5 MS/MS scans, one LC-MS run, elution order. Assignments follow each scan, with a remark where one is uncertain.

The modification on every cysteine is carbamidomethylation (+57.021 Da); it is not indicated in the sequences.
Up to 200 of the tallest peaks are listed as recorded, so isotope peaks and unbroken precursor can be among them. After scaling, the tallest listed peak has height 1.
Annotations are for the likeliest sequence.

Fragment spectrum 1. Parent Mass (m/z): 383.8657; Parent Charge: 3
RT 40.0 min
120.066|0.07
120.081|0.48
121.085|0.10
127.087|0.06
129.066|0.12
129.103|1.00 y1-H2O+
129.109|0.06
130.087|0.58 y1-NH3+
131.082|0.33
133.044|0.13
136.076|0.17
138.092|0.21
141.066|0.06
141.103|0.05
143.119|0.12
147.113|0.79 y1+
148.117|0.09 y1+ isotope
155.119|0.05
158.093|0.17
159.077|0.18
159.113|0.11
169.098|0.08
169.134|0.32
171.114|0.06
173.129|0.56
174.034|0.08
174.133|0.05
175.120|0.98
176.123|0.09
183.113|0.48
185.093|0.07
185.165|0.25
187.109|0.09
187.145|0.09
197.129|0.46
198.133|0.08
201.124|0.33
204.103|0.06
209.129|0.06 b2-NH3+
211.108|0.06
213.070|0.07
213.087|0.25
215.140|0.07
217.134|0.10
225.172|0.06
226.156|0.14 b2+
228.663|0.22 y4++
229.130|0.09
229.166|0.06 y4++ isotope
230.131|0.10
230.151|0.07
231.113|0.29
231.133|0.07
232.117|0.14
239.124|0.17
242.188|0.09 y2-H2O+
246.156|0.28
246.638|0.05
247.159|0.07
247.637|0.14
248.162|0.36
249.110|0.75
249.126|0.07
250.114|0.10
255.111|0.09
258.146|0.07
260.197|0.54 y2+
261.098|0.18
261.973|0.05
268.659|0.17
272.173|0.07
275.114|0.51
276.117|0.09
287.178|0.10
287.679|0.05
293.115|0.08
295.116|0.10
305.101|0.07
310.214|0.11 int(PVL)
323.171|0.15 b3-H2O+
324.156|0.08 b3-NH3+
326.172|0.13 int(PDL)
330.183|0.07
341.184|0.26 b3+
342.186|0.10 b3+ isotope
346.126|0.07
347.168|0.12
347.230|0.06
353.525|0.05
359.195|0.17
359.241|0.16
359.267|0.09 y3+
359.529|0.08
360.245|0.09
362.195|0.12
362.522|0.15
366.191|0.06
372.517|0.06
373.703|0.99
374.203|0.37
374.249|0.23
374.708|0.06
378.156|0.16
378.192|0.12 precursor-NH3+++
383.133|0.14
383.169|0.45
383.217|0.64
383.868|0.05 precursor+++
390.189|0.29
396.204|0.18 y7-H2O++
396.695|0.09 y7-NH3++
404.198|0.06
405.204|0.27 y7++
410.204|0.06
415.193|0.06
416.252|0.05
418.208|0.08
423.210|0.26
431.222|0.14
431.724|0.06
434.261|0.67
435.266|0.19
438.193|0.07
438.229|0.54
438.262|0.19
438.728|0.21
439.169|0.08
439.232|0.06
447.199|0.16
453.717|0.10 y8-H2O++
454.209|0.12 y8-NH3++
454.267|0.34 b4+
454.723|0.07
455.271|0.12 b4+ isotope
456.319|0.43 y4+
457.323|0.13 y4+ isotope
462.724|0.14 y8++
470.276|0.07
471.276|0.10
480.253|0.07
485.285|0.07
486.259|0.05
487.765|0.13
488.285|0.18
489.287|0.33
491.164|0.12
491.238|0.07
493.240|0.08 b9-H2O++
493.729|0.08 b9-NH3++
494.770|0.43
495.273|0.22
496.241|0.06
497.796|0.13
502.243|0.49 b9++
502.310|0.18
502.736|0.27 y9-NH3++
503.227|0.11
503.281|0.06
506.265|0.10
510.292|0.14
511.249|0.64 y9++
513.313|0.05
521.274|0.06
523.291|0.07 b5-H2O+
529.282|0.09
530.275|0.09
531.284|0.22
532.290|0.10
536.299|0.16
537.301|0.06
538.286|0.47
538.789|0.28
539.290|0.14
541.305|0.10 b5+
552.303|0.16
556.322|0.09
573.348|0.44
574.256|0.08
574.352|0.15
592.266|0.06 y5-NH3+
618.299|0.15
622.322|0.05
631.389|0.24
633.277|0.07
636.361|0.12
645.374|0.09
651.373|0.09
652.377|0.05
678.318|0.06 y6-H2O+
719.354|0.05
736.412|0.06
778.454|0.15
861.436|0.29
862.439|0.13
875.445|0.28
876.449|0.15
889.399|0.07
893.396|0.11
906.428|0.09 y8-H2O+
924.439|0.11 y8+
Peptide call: KPDLSDPVLK, carrying a calcium ion in place of two protons (+37.947 Da) at an undetermined site (90%)

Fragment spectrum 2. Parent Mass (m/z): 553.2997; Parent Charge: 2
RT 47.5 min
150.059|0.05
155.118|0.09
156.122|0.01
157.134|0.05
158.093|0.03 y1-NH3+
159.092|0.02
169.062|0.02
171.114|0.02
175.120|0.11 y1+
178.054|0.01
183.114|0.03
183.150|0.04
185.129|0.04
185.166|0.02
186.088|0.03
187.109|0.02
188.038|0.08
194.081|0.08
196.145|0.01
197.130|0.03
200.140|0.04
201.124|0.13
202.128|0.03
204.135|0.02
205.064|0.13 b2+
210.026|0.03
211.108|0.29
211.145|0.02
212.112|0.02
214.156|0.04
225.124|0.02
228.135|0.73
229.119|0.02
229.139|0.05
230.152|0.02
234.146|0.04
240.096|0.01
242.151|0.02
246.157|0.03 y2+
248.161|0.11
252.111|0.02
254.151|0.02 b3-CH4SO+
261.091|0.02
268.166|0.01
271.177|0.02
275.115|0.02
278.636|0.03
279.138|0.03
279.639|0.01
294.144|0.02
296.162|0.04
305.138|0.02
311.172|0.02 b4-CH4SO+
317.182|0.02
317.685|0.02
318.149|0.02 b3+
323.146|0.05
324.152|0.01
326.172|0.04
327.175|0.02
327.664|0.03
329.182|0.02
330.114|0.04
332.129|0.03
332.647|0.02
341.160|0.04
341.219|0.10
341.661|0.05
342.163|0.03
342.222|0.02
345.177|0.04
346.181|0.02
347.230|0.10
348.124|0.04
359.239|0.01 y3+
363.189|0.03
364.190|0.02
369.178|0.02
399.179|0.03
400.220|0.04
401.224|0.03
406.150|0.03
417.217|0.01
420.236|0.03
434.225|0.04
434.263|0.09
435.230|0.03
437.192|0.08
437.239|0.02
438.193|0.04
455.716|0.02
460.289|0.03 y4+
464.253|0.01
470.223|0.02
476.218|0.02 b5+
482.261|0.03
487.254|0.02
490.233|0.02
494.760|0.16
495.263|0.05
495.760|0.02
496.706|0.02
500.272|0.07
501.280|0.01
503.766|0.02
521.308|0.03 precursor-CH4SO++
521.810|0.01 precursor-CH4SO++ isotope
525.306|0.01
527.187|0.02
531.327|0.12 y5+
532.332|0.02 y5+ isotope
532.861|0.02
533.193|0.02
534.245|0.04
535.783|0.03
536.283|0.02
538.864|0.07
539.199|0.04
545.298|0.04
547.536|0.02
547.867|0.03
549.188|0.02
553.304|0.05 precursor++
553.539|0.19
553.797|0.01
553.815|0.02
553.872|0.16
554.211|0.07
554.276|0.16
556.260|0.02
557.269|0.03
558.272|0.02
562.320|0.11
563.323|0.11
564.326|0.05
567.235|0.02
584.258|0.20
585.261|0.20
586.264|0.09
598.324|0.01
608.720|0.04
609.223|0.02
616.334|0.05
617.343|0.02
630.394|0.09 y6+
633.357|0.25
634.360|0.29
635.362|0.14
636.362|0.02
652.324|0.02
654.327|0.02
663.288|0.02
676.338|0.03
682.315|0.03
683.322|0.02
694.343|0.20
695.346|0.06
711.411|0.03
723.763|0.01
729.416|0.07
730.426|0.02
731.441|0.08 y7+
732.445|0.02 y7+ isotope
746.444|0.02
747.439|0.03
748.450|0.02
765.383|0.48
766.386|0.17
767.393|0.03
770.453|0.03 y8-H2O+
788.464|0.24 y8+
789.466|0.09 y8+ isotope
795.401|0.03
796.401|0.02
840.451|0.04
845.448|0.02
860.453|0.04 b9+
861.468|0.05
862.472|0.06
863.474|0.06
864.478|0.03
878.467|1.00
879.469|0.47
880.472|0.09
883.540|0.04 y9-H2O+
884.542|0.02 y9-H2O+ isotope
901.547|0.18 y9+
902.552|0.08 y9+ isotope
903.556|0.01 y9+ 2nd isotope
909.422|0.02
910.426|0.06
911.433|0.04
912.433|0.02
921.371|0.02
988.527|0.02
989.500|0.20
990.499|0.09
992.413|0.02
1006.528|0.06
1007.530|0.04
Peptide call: GM(ox)LGTVATIAR (90%)
Molecular formula: C46H84N14O15S; Calculated monoisotopic mass: 1104.5961 Da; Precursor error: -10.2 ppm; Cleavages seen: 9 of 10; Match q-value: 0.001; Residues the ladder does not order: G1-M2

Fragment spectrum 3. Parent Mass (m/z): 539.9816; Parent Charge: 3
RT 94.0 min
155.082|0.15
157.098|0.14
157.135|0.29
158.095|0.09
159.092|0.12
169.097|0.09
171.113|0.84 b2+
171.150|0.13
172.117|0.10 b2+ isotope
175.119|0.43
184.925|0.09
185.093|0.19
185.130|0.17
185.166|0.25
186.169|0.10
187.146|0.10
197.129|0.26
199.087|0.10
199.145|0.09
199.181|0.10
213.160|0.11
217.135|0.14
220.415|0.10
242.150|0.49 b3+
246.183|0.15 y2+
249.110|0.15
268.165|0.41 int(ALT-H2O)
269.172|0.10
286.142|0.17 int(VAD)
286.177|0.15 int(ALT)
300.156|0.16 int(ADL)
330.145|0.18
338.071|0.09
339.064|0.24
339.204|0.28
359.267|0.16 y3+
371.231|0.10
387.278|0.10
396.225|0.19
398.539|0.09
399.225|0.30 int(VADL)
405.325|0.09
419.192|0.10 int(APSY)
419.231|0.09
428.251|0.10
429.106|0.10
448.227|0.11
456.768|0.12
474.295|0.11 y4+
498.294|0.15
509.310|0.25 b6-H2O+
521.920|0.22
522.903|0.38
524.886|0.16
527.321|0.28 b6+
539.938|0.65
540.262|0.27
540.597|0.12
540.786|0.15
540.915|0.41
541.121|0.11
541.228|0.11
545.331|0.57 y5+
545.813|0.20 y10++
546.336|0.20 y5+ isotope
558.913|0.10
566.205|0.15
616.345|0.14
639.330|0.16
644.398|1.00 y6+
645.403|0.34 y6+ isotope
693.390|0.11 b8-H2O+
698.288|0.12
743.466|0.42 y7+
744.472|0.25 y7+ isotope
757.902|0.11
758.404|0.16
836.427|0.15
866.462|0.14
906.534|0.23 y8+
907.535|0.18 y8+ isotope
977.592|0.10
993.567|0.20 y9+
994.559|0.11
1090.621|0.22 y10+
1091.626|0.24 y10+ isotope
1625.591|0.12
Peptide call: AVALTAPSYVVADLVK selected as M+1 (99%)
Molecular formula: C75H125N17O22; Calculated monoisotopic mass: 1615.9185 Da; Cleavages seen: 11 of 15; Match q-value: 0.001; Residues the ladder does not order: A1-V2, L4-A6, V15-K16

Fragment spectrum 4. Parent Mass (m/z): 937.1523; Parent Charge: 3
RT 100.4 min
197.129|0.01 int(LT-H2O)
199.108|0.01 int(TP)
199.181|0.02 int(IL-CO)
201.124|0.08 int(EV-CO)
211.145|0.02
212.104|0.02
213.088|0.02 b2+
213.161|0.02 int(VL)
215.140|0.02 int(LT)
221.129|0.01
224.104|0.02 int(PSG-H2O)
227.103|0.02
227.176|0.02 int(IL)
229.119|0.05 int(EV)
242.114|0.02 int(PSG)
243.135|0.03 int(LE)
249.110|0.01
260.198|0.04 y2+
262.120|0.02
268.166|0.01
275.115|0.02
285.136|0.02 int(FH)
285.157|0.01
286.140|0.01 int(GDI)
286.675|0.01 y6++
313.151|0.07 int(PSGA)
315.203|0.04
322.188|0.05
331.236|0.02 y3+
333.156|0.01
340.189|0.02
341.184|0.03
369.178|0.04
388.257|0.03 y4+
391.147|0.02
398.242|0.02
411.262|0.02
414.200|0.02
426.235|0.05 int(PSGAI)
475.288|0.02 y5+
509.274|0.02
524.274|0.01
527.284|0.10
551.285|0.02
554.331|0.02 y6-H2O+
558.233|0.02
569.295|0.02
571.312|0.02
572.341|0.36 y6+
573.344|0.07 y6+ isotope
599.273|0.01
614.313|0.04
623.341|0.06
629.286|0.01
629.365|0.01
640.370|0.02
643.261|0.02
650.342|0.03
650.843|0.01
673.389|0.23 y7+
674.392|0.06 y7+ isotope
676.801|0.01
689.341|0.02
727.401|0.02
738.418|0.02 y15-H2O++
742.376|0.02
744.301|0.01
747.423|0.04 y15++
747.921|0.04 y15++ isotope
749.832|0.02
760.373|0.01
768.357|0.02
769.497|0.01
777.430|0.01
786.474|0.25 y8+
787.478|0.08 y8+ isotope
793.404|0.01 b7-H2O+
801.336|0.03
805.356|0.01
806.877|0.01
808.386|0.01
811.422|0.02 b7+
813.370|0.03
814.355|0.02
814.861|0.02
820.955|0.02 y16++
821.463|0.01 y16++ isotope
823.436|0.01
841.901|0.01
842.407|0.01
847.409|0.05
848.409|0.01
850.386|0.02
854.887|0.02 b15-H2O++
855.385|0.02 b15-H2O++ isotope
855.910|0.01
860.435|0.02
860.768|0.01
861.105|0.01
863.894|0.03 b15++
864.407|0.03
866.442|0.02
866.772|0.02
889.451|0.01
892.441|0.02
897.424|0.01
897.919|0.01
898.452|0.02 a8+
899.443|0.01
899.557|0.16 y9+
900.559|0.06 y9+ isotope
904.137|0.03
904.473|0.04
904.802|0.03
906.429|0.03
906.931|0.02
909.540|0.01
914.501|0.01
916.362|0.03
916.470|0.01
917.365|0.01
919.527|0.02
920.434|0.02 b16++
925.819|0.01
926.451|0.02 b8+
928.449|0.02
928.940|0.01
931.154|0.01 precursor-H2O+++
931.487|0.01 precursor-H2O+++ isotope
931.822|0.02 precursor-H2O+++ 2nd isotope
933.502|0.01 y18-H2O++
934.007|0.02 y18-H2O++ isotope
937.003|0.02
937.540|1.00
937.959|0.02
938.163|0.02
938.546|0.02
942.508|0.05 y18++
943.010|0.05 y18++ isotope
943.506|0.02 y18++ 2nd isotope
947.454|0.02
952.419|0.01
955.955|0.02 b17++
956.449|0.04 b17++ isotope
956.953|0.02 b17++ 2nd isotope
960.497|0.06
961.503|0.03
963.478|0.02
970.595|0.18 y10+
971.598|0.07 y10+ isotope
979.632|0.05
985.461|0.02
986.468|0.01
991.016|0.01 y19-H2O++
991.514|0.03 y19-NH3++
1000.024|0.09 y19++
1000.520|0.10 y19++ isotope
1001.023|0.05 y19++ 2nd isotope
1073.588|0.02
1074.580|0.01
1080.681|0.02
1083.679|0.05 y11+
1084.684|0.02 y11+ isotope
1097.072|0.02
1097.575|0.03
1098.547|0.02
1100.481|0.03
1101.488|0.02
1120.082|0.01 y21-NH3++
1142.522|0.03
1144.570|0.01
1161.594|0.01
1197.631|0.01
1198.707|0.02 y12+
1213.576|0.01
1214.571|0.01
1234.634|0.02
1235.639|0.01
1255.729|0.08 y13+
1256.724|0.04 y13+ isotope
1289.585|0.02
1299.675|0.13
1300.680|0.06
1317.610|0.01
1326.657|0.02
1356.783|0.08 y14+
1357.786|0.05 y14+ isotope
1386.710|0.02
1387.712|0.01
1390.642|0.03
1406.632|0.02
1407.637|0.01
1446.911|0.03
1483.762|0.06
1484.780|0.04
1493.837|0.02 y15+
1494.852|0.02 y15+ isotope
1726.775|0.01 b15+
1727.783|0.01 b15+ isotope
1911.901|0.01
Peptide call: TE(-h2o)EVLEKDGWFHTGDIAILTPSGAIK (40%); TEEVLE(-h2o)KDGWFHTGDIAILTPSGAIK (15%); T(-h2o)EEVLEKDGWFHTGDIAILTPSGAIK (15%); TEE(-h2o)VLEKDGWFHTGDIAILTPSGAIK (10%)
The site of the modification is ambiguous.

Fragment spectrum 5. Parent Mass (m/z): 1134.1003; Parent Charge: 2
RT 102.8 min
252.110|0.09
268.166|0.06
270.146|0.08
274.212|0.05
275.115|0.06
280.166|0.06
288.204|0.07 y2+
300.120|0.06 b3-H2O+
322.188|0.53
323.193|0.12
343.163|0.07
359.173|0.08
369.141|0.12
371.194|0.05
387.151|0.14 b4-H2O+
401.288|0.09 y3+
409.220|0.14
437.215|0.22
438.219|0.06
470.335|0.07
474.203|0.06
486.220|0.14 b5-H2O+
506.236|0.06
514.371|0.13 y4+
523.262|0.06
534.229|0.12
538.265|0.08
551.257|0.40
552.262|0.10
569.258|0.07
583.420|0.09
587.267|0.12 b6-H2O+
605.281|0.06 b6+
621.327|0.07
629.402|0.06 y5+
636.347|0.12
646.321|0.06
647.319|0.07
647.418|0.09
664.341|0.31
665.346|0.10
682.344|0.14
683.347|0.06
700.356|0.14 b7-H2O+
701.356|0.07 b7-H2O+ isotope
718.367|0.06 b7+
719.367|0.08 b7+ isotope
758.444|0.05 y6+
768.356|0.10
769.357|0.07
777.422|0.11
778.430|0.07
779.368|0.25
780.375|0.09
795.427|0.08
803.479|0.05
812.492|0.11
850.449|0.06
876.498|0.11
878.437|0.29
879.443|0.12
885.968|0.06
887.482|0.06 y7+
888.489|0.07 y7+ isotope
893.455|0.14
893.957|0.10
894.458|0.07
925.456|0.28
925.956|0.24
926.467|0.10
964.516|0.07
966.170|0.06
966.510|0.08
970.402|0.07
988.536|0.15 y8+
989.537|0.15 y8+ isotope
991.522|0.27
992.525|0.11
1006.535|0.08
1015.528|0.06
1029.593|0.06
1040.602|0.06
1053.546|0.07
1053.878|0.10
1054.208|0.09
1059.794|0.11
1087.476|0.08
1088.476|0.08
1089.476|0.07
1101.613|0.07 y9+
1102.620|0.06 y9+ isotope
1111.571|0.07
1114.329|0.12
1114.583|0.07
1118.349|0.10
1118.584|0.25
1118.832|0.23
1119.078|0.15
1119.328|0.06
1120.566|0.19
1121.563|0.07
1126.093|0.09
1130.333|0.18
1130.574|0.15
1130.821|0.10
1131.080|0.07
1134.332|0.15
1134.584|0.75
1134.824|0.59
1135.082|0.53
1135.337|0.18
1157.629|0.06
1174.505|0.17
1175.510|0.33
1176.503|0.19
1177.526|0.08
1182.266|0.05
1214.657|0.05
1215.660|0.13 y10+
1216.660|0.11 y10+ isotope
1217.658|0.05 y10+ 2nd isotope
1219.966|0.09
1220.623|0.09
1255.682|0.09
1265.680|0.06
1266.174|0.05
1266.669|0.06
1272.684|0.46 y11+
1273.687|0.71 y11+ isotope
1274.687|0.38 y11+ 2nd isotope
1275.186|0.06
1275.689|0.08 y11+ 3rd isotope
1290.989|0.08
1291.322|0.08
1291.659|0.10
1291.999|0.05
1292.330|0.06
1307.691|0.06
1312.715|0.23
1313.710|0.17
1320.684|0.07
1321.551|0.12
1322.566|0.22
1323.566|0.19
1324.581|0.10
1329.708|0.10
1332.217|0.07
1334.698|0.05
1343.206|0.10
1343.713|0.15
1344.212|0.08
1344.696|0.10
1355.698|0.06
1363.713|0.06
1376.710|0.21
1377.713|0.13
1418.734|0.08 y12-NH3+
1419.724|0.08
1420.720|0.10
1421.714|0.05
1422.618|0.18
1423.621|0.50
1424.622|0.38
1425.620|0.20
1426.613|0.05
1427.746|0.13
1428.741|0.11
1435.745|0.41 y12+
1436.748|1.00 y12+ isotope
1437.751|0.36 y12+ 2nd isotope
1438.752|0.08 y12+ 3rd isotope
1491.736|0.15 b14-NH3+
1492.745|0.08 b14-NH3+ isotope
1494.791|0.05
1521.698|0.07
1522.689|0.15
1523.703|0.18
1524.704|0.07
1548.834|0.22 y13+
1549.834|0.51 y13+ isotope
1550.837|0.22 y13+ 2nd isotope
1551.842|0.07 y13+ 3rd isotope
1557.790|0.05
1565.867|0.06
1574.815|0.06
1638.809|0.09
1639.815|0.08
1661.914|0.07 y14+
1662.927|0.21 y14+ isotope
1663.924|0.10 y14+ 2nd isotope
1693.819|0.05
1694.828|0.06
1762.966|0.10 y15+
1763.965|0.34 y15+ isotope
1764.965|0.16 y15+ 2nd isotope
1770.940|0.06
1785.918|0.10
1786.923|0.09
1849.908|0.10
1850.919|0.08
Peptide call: DTTSVTLLYGNLTEEDILLR selected as M+1 (99%)
Molecular formula: C99H164N24O36; Calculated monoisotopic mass: 2265.1740 Da; Cleavages seen: 14 of 19; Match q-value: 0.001; Residues the ladder does not order: D1-V5, L19-R20

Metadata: Organism: Chlamydomonas reinhardtii. The study examines how the LHC-like protein LHL4, induced by UV-B and blue light photoreceptor signalling in Chlamydomonas reinhardtii, protects photosystem II under light stress. Crosslinking mass spectrometry was applied to LHL4-containing blue native gel bands from thylakoids to map its interaction with monomeric photosystem II core complexes. Proteolysis: trypsin. Instrument | Orbitrap Exploris 480.